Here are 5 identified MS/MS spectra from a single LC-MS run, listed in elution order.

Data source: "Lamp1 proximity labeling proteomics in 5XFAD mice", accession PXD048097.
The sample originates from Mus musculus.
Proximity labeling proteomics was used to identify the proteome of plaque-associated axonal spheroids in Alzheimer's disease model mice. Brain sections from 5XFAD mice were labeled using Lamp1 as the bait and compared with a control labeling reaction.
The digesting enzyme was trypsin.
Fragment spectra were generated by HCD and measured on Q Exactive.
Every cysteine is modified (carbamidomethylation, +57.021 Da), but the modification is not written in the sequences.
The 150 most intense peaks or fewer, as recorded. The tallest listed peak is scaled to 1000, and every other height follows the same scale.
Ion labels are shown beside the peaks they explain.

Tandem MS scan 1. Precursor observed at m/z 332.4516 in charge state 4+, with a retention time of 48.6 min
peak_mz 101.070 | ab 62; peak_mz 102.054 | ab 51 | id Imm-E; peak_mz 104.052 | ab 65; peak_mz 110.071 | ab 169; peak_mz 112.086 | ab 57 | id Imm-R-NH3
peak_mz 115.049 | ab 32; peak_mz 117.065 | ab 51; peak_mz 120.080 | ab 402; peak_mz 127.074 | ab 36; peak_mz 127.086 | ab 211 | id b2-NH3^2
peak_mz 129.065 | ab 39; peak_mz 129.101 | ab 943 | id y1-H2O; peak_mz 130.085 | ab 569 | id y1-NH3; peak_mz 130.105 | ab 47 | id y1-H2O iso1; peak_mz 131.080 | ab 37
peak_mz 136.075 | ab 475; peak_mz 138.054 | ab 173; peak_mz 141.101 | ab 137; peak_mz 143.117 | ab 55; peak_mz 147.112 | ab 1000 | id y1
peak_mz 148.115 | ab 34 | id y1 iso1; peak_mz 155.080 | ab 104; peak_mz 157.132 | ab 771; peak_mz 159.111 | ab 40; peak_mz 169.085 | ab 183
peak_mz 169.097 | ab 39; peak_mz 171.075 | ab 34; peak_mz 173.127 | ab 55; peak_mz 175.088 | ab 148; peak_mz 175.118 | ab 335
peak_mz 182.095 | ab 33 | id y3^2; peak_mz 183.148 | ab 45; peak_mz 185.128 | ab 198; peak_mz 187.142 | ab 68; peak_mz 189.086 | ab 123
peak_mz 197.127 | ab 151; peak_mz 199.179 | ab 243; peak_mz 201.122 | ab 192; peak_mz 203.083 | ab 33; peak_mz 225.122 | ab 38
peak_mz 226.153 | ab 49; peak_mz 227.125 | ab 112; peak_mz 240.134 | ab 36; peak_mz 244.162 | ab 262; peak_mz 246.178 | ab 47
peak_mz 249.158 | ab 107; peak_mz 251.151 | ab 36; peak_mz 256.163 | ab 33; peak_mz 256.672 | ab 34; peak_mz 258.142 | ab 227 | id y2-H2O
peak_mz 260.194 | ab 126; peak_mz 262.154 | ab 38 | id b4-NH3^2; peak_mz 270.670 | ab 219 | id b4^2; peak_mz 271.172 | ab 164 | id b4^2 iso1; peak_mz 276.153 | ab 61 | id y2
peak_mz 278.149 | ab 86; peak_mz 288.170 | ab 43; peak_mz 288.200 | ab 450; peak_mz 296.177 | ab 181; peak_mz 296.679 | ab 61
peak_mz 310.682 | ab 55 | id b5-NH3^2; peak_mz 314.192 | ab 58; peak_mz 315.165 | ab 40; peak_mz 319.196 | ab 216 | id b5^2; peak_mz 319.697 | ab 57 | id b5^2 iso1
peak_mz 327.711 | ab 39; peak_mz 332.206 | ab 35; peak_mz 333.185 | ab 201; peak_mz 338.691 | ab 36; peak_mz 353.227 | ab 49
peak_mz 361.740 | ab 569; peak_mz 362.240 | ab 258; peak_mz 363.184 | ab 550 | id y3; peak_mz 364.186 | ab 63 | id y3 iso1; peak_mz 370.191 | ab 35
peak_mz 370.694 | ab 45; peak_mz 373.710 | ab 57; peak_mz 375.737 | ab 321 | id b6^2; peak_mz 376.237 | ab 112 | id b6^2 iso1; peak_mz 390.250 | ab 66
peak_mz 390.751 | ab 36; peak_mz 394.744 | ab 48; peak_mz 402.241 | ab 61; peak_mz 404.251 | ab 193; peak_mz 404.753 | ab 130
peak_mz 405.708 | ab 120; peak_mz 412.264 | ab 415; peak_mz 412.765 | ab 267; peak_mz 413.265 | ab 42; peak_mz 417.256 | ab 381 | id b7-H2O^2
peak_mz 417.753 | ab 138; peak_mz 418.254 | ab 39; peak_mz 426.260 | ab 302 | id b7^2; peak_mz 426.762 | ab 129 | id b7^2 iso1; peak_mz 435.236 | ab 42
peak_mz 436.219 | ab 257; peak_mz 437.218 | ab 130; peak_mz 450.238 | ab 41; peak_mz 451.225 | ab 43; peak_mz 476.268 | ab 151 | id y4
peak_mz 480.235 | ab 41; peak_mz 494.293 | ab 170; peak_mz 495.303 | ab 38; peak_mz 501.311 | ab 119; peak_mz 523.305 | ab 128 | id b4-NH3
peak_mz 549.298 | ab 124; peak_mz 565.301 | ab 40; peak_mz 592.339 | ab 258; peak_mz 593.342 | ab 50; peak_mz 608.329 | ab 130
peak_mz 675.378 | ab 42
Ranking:
* RLNRPLTLSEK (confident)
Chemical formula: C57H103N19O17; Backbone bonds with an ion: 7 of 10; Protein: Aconitate hydratase, mitochondrial (Aco2, Q99KI0); Residues: 58-68; Protein's organism: Mus musculus

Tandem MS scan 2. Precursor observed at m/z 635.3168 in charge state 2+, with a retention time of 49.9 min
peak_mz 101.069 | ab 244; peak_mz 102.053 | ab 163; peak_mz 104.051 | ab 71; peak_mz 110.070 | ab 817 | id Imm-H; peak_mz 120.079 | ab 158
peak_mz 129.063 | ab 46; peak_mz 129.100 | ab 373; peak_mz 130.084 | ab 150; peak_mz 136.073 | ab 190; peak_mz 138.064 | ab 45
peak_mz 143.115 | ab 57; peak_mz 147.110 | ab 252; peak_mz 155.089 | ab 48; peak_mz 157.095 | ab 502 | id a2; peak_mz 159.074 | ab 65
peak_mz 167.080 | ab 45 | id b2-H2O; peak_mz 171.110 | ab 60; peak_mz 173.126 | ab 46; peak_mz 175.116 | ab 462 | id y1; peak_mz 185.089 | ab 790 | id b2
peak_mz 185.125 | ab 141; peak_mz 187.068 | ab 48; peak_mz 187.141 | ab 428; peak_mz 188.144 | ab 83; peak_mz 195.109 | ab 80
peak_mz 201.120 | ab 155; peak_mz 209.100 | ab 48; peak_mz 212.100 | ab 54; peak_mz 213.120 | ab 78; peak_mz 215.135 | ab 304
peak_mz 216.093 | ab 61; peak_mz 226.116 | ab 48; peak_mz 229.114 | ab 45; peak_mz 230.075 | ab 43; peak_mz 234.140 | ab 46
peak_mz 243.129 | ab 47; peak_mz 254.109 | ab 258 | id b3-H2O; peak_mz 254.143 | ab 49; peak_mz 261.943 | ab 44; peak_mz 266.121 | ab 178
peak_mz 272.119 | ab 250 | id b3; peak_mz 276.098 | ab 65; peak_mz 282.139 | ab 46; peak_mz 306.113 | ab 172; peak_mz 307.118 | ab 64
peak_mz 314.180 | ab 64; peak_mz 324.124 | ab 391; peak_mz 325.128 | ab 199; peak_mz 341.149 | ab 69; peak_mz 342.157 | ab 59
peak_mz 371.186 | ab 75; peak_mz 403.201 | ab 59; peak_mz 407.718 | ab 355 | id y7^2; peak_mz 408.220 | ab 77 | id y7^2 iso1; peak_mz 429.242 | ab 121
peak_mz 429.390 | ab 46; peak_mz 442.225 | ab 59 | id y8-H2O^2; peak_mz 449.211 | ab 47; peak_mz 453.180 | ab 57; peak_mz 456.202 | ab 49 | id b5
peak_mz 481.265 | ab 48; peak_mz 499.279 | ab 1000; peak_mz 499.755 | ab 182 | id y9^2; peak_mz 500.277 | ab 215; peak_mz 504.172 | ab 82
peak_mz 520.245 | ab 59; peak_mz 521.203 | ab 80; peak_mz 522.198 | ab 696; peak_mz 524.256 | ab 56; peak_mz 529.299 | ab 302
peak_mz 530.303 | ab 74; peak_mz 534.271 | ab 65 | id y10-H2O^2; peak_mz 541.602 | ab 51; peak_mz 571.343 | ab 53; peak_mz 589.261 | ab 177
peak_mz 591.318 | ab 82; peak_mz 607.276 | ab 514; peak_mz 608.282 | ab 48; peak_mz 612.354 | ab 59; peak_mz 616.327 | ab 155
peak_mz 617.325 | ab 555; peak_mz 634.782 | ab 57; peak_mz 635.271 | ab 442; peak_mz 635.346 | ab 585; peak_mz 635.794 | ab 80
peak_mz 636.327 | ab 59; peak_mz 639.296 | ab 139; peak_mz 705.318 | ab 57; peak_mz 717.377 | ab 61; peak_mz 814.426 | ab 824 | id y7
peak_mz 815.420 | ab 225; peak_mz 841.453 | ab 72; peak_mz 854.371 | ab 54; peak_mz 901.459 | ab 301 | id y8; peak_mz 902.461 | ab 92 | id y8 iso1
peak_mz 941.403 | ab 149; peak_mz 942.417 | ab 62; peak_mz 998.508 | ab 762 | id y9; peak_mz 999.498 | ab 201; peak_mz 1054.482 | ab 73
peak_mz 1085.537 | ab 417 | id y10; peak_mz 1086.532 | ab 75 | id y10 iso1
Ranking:
* SPSPSTGTRSHR (fairly confident)
Chemical formula: C50H84N20O19; Backbone bonds with an ion: 5 of 11; Protein: Mitochondria-eating protein (Spata18, Q0P557); Residues: 244-255; Protein's organism: Mus musculus

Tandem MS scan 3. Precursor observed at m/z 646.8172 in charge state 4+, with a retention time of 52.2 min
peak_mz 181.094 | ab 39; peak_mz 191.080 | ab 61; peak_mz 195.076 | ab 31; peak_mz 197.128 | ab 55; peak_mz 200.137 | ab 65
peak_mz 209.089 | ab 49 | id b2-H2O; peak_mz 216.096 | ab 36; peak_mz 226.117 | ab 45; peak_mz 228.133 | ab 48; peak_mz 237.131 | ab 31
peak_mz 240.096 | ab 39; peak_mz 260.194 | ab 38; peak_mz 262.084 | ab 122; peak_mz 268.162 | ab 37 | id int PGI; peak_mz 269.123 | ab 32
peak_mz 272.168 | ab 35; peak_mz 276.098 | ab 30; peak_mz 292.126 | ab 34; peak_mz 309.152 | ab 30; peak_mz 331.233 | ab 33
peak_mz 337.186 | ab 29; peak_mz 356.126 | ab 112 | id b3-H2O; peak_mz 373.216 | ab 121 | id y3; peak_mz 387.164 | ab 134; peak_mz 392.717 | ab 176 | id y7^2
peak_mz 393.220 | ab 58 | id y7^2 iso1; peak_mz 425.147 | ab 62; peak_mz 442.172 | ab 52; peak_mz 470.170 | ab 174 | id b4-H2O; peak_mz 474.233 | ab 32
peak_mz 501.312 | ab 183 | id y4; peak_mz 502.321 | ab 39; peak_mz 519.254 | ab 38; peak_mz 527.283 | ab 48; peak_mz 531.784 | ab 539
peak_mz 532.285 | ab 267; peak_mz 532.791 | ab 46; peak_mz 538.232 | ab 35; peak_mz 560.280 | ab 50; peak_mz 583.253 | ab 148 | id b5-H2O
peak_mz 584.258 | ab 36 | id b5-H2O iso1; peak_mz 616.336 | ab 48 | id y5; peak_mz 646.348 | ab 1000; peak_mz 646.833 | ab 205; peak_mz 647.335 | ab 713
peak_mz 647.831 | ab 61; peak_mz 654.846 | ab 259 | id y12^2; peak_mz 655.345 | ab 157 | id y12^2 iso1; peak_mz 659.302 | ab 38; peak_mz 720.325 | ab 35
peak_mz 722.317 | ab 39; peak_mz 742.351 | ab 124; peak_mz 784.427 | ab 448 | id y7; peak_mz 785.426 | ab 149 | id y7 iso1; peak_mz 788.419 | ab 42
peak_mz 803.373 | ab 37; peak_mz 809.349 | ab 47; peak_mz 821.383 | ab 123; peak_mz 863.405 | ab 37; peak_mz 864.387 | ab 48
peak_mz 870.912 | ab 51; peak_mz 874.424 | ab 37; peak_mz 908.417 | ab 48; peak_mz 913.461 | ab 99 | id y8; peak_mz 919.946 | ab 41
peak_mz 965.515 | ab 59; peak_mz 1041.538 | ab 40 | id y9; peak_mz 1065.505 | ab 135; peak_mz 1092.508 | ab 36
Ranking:
* EPM[Oxidation]NLASQM[Oxidation]NKPGIQEPADKPTR (fairly confident)
Chemical formula: C107H178N32O38S2; Backbone bonds with an ion: 7 of 22; Protein: Protein SCAI (Scai, Q8C8N2); Residues: 307-329; Protein's organism: Mus musculus

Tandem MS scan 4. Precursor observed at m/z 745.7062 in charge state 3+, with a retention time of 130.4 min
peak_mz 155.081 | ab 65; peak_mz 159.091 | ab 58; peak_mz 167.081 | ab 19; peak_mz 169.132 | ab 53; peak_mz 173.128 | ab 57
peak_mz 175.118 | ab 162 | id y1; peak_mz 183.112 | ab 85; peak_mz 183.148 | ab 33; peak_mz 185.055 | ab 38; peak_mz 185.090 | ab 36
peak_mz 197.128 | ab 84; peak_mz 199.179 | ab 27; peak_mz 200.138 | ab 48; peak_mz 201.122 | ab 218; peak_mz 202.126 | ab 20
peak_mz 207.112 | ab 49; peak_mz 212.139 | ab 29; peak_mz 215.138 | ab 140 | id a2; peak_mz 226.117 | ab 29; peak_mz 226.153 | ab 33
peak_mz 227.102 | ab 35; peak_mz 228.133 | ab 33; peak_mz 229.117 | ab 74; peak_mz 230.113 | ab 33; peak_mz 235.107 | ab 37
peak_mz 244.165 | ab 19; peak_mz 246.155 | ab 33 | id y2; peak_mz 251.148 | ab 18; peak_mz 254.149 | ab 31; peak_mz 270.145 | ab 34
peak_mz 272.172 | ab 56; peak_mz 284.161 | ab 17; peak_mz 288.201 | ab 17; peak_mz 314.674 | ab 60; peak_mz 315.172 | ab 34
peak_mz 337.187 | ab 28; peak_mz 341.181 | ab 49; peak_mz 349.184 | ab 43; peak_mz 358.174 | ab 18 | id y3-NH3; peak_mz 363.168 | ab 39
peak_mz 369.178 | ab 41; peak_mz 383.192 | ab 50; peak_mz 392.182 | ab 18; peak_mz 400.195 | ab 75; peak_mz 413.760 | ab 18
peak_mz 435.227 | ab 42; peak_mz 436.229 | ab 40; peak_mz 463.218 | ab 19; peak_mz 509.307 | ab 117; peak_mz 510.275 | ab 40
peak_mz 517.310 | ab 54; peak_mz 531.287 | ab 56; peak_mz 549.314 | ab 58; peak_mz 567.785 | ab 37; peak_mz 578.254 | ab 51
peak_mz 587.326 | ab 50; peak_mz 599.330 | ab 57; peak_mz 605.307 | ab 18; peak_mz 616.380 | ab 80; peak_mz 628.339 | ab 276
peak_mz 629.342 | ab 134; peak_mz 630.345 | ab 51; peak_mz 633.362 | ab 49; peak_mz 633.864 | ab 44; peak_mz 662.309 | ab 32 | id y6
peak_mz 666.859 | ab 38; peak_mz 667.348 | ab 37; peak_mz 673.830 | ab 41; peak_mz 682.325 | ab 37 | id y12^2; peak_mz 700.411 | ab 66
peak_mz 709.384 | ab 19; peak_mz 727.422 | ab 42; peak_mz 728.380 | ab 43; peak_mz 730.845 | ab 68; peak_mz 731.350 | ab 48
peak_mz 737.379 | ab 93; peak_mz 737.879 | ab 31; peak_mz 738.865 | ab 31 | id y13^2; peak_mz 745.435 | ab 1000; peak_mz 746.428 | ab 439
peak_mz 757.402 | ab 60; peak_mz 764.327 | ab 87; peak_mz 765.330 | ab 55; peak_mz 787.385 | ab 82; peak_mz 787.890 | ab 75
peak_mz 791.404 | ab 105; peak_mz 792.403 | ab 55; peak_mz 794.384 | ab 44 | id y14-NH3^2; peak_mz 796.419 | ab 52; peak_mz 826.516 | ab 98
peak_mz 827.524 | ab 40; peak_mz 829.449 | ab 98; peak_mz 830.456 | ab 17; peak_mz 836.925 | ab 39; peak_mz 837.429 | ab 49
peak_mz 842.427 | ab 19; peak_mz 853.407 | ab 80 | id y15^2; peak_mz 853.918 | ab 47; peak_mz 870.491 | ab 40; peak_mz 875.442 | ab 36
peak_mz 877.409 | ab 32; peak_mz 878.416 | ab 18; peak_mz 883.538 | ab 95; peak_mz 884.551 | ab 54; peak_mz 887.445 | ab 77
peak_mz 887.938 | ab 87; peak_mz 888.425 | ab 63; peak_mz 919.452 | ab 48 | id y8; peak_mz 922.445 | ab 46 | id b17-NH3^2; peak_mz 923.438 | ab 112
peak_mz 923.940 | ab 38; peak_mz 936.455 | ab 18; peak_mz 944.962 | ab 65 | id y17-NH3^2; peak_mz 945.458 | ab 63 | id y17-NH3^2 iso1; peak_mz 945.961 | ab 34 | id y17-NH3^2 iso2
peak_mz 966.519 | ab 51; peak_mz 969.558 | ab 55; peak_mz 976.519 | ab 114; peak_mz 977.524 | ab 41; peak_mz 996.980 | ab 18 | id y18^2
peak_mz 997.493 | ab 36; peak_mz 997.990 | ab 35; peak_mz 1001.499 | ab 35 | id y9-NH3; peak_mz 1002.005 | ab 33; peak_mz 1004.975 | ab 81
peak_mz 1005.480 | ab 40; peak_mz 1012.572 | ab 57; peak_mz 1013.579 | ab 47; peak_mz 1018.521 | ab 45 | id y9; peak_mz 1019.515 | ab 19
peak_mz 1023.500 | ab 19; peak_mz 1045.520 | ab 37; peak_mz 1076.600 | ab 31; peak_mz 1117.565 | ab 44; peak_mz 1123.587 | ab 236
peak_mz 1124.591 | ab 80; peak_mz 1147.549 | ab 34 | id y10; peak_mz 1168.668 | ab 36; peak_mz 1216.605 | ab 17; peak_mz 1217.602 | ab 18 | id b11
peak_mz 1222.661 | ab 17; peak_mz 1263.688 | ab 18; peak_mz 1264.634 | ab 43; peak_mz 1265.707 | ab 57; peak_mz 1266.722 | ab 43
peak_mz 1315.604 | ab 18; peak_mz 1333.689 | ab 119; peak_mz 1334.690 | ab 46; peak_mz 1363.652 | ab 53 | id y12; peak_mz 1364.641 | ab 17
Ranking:
* EISSLTQLSEEVKESAEEAR (fairly confident)
Chemical formula: C92H155N25O39; Backbone bonds with an ion: 10 of 19; Protein: Golgb1 protein (Golgb1, B2RWW2); Residues: 718-737; Protein's organism: Mus musculus

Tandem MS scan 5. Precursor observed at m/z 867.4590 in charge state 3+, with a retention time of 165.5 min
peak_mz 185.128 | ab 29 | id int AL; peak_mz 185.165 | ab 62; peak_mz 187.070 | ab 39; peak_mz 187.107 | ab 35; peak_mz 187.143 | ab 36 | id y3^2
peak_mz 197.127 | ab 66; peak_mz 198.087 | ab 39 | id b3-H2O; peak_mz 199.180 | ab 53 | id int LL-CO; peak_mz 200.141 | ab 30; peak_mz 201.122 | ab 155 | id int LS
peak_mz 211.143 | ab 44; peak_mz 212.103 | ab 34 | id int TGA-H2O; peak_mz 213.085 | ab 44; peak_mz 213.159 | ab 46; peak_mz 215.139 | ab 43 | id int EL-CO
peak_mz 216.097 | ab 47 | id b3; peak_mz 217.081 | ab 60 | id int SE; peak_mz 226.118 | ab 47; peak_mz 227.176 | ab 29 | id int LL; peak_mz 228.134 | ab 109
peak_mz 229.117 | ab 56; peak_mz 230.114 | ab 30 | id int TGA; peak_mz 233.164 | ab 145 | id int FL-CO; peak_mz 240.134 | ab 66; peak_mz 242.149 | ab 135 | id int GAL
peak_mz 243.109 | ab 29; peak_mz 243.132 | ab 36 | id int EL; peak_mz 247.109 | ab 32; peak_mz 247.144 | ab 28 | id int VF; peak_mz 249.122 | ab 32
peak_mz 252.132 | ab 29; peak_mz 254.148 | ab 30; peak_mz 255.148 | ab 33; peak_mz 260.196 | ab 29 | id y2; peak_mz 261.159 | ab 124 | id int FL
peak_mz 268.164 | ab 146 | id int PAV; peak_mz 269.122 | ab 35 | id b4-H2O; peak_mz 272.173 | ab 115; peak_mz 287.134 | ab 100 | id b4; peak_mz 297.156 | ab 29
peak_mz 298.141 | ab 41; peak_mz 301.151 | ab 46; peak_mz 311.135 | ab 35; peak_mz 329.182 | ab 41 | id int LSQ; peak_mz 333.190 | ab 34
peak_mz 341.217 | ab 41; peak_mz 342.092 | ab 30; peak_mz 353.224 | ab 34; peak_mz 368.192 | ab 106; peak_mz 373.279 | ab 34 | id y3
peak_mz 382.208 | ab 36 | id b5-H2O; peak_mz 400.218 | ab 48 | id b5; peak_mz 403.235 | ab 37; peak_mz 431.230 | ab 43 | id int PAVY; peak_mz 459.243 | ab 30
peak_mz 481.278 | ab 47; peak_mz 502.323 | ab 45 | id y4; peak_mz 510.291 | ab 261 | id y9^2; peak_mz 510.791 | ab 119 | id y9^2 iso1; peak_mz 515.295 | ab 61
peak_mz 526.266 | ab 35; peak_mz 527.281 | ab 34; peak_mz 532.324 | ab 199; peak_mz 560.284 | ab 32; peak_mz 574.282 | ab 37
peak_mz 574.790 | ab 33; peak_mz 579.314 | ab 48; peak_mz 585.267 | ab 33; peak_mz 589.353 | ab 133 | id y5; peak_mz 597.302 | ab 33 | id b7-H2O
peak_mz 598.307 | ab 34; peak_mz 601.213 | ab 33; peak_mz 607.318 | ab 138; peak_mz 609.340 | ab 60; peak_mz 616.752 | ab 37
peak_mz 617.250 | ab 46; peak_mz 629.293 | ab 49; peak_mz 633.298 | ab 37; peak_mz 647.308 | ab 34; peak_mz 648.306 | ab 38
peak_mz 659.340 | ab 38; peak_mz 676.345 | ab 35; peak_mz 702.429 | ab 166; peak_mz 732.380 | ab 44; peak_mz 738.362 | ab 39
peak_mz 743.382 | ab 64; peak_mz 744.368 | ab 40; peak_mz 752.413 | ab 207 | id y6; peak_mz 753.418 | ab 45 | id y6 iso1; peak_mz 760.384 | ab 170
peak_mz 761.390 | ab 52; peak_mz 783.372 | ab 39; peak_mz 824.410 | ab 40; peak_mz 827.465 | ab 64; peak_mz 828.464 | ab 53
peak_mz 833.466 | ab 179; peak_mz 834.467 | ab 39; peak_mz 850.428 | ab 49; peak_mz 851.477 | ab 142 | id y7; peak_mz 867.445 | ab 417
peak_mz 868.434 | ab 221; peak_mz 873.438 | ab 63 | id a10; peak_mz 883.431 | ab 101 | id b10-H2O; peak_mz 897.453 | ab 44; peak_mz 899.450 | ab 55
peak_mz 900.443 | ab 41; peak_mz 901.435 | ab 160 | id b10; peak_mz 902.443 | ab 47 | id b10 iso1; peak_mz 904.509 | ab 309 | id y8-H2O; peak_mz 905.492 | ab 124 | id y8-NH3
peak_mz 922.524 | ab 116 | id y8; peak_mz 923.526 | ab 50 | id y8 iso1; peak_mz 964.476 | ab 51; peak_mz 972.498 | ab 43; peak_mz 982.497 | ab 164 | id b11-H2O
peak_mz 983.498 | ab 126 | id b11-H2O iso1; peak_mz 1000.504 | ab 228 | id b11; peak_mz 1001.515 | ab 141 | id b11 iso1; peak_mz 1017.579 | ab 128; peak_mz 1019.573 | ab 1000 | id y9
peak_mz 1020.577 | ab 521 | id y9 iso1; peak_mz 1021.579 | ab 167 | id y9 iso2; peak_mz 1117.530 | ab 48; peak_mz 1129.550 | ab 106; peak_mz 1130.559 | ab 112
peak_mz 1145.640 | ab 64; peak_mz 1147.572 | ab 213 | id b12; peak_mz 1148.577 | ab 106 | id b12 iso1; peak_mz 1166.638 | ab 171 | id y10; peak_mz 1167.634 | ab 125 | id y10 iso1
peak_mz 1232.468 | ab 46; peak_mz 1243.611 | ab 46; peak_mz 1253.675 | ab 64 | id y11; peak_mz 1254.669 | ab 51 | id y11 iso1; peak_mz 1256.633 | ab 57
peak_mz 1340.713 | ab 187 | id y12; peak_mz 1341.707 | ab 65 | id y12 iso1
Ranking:
* GTGALSQSQAVFLSSFPAVYSELLK (confident)
Chemical formula: C119H186N28O37; Backbone bonds with an ion: 17 of 24; Protein: Dedicator of cytokinesis protein 4 (Dock4, P59764); Residues: 752-776; Protein's organism: Mus musculus